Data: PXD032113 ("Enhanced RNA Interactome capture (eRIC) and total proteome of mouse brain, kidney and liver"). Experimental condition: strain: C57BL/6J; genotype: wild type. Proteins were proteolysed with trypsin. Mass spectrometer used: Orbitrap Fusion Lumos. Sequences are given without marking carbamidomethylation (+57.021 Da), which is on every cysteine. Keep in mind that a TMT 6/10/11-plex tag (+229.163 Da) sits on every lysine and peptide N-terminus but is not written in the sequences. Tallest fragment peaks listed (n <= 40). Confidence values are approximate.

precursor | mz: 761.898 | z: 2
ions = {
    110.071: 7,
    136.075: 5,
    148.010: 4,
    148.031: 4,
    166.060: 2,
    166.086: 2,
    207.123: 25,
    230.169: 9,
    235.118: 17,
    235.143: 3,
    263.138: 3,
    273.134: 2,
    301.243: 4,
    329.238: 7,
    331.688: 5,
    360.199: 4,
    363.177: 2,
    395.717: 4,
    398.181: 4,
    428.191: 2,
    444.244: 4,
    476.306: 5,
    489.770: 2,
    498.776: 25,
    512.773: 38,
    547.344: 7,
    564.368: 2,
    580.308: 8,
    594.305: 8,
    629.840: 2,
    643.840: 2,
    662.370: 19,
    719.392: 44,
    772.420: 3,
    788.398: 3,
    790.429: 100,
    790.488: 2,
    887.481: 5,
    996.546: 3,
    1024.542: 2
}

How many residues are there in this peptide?
Residue count: 12.

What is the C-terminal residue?
The residue is phenylalanine (F).

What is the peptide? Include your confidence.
{"VFADGAPHYVAF": 0.99}

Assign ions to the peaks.
b6 (790.429); b5 (719.392); b8^2 (512.773); internal PH-28 (207.123); b4 (662.370); internal PH (235.118); cleaved tag (230.169); b9^2 (594.305); Imm-H (110.071); b1 (329.238); b3 (547.344); b2 (476.306); b7 (887.481); Imm-Y (136.075); a1 (301.243); internal PHY (398.181); internal YV-28 (235.143); internal YV (263.138); a8 (996.546); b6-18 (772.420); b8 (1024.542); b10^2 (643.840); internal GAPH (363.177); y1 (166.086)

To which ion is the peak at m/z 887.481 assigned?
The identity of the m/z 887.481 peak is b7: the first 7 residues (VFADGAP), charge 1+.

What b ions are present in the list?
b1, b2, b3, b4, b5, b6, b7, b8, b9 and b10.

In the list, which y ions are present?
y1.